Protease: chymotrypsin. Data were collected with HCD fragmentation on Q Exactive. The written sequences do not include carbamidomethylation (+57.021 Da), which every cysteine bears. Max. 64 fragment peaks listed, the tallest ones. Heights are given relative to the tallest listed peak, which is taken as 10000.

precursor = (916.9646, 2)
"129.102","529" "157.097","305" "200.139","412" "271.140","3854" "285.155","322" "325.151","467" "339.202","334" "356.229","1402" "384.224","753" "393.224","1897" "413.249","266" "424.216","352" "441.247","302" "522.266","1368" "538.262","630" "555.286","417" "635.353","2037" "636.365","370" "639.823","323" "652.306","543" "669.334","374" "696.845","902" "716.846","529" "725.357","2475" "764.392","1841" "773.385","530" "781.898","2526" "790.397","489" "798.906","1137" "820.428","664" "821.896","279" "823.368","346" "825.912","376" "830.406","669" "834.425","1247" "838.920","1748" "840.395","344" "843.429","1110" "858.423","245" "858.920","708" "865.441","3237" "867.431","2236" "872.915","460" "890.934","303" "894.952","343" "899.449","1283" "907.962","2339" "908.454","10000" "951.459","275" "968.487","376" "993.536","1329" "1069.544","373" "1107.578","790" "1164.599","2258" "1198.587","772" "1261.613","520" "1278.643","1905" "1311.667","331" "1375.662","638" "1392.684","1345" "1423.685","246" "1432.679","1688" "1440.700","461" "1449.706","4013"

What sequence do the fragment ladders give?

Neutral mass 1831.915 Da (precursor m/z 916.9646, 2+).

The y series goes from the C-terminus, and its starting value is water plus a proton (19.018):
y ion 393.224: +374.206 = a stretch that the mass alone does not identify
y ion 522.266: +129.042 = E
y ion 635.353: +113.087 = L/I
y ion 764.392: +129.039 = E
y ion 865.441: +101.049 = T
y ion 993.536: +128.095 = K
y ion 1107.578: +114.042 = N
y ion 1164.599: +57.021 = G
y ion 1278.643: +114.044 = N
y ion 1392.684: +114.041 = N
y ion 1449.706: +57.022 = G
The whole peptide (MH+) lies 383.22 above the last y ion, matching a stretch that the mass alone does not identify

b-ion series, N-terminus onward, starting at 1.007 (a proton):
b ion 157.097: +156.090 = possibly R, or G + V (order not shown)
b ion 271.140: +114.043 = N
b ion 384.224: +113.084 = L/I
b ion 441.247: +57.023 = G
b ion 555.286: +114.039 = N
b ion 669.334: +114.048 = N
b ion 840.395: +171.061 = possibly G + N (order not shown)
b ion 968.487: +128.092 = K
b ion 1069.544: +101.057 = T
b ion 1198.587: +129.043 = E
b ion 1311.667: +113.080 = L/I
b ion 1440.700: +129.033 = E
Remainder from the last b ion to MH+ minus water: 374.21 = a stretch that the mass alone does not identify

The steps fix <gap 156.090>NLGNNGNKTELE<gap 374.206>, where a mass stands for residues that they leave open. L stands for leucine or isoleucine, which have the same mass.

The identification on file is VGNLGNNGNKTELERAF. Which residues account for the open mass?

156.090 = VG (calculated 156.090)
374.206 = RAF (calculated 374.207)
Whole peptide: calculated 1831.918 Da, measured 1831.915.

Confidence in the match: 99%
Fragment annotation:
y3 393.224
y4 522.266
y5 635.353
y6 764.392
y7 865.441
y8 993.536
y9 1107.578
y10 1164.599
y11 1278.643
y11 2+ 639.823
y12 1392.684
y12 2+ 696.845
y13 1449.706
y13 2+ 725.357
y14 2+ 781.898
y15 2+ 838.920
y16 2+ 867.431
b2 157.097
b3 271.140
b4 384.224
b5 441.247
b6 555.286
b7 669.334
b9 840.395
b10 968.487
b11 1069.544
b12 1198.587
b13 1311.667
b14 1440.700
b15 2+ 798.906
b16 2+ 834.425
y11-NH3 1261.613
y12-NH3 1375.662
y13-NH3 1432.679
y13-NH3 2+ 716.846
y14-NH3 2+ 773.385
y15-NH3 2+ 830.406
y16-H2O 2+ 858.423
y16-NH3 2+ 858.920
b5-NH3 424.216
b6-NH3 538.262
b7-NH3 652.306
b9-NH3 823.368
b10-NH3 951.459
b14-NH3 1423.685
b15-NH3 2+ 790.397
b16-NH3 2+ 825.912
a2 129.102
a4 356.229
a5 413.249
p-H2O 2+ 907.962
p-NH3 2+ 908.454
internal-GNL 285.155